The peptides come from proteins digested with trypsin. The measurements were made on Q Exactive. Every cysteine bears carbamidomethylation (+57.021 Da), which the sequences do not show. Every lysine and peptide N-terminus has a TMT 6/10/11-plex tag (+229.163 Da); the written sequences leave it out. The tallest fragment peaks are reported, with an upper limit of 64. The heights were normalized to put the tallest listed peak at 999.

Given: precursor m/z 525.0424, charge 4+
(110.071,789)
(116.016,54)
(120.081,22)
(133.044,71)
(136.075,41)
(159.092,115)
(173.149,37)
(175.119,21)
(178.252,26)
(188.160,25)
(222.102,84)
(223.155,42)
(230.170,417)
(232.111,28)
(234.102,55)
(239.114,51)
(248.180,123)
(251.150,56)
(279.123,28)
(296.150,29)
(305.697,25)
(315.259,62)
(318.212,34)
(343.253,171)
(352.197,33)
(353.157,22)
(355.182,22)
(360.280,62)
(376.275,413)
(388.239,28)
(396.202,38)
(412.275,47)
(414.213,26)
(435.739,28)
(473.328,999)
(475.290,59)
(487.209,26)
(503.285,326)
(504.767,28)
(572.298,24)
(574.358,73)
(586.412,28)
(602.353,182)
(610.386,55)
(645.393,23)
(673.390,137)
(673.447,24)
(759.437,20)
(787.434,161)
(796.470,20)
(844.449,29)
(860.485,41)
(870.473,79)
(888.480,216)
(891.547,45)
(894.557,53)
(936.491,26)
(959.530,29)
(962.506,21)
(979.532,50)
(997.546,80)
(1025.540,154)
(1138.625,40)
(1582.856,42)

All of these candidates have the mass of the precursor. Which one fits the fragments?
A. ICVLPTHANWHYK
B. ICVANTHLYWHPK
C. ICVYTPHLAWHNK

Option B: ICVANTHLYWHPK. Matching the b and y ions to the spectrum gives 4 for A, 14 for B and 4 for C.

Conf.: confident, 99%
Marked peaks: 110.071 [imm. H] | 133.044 [imm. C(cam)] | 136.075 [imm. Y] | 159.092 [imm. W] | 223.155 [int(HL-CO)] | 230.170 [cleaved tag] | 239.114 [int(TH)] | 251.150 [int(HL)] | 305.697 [y_3++] | 315.259 [a_1] | 343.253 [b_1] | 352.197 [int(THL)] | 353.157 [int(NTH)] | 376.275 [y_1] | 414.213 [int(HLY)] | 473.328 [y_2] | 475.290 [a_2] | 487.209 [int(YWH)] | 503.285 [b_2] | 574.358 [a_3] | 602.353 [b_3] | 610.386 [y_3] | 645.393 [a_4] | 673.390 [b_4] | 759.437 [a_5] | 787.434 [b_5] | 796.470 [y_4] | 860.485 [a_6] | 870.473 [b_6-H2O] | 888.480 [b_6] | 959.530 [y_5] | 997.546 [a_7] | 1025.540 [b_7] | 1138.625 [b_8]